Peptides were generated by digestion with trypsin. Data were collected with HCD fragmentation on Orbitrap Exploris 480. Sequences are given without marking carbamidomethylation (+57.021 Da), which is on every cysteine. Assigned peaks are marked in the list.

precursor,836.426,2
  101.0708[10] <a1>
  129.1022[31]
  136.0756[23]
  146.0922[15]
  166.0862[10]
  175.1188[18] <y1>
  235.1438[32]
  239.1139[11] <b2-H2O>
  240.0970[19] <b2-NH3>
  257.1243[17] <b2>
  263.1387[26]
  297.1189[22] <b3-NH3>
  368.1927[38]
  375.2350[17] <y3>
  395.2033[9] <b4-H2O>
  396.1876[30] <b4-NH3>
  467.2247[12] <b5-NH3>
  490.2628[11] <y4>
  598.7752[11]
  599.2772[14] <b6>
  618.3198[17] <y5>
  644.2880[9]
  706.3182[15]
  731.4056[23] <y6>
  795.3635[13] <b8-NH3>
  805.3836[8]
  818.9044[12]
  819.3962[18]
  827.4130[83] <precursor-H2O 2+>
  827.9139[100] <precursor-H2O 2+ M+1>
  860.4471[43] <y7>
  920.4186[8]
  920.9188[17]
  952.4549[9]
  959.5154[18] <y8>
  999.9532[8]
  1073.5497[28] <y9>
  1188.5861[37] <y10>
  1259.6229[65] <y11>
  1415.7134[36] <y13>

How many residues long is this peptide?
Length: 15 residues.

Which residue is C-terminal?
It is arginine (R).

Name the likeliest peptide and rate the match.
QQGVADNVELQDSIR, 0.90

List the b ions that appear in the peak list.
b2 and b6.

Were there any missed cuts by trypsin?
Zero.

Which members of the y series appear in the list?
y1, y3, y4, y5, y6, y7, y8, y9, y10, y11 and y13.